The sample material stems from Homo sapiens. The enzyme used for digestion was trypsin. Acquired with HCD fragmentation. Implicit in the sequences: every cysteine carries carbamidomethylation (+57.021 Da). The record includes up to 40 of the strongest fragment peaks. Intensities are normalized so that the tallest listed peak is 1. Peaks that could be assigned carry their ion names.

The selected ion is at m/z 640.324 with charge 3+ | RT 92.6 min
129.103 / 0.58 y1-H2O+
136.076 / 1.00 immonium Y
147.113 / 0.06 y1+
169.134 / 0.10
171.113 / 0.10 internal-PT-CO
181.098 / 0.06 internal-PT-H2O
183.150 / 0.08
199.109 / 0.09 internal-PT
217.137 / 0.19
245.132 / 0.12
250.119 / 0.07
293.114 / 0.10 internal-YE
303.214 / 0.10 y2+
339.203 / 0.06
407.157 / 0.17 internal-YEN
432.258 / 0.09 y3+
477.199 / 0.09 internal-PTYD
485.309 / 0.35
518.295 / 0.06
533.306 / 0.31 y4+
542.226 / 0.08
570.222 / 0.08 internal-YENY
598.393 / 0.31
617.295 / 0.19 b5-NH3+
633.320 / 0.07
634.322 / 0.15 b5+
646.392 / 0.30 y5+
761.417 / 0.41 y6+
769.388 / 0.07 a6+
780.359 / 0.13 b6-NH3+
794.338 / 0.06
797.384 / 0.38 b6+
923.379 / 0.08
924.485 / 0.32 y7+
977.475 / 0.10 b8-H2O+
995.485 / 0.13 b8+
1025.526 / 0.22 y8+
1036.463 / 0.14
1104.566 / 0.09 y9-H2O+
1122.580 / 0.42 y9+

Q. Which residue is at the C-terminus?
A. Lysine [K].

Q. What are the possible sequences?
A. KVYENYPTYDLTERK - secure

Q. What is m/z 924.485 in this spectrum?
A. The m/z 924.485 peak is y7+, meaning the last 7 residues (YDLTERK), charge 1+.